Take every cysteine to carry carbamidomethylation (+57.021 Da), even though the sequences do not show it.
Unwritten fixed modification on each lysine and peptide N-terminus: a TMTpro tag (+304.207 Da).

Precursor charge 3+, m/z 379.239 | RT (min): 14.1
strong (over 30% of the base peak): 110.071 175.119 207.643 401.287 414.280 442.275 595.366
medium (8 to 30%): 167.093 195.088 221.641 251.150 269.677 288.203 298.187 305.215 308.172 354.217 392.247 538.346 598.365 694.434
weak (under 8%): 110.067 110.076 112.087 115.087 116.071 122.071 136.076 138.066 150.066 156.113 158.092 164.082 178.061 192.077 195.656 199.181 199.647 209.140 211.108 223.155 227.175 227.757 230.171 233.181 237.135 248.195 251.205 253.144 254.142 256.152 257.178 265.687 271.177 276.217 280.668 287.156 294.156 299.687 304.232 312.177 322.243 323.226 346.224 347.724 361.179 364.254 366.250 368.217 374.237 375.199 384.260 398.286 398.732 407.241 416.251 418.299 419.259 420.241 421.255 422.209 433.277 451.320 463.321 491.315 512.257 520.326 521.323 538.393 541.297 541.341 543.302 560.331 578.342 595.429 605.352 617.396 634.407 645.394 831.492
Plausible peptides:
  HVGHLLR	99%
From protein: Glutathione synthetase (GSS, P48637) | Position in protein: 444-450 | Species: Homo sapiens
Identified fragments: H immonium (110.071) | R-NH3 immonium (112.087) | y1-NH3 (158.092) | int. GH-CO (167.093) | y1 (175.119) | int. GH (195.088) | int. LL-CO (199.181) | b1 2+ (221.641) | int. HL-CO (223.155) | int. LL (227.175) | int. HL (251.150) | y4 2+ (269.677) | b2 2+ (271.177) | y2 (288.203) | int. VGH (294.156) | y5 2+ (298.187) | b3 2+ (299.687) | tag ion (305.215) | int. GHL (308.172) | y6 2+ (347.724) | b4 2+ (368.217) | y3-NH3 (384.260) | y3 (401.287) | int. VGHL (407.241) | a1 (414.280) | int. GHLL (421.255) | b1 (442.275) | y4-NH3 (521.323) | y4 (538.346) | b2 (541.341) | y5-NH3 (578.342) | y5 (595.366) | b3 (598.365) | y6 (694.434)

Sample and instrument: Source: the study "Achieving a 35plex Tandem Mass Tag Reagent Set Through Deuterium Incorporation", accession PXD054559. Sample origin: Homo sapiens. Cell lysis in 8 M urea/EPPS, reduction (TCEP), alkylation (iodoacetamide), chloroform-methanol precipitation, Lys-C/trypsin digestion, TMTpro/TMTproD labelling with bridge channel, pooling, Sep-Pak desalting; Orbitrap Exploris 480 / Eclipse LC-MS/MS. The sample: material: cells. The proteins were cleaved with trypsin. Which fragmentation method? HCD.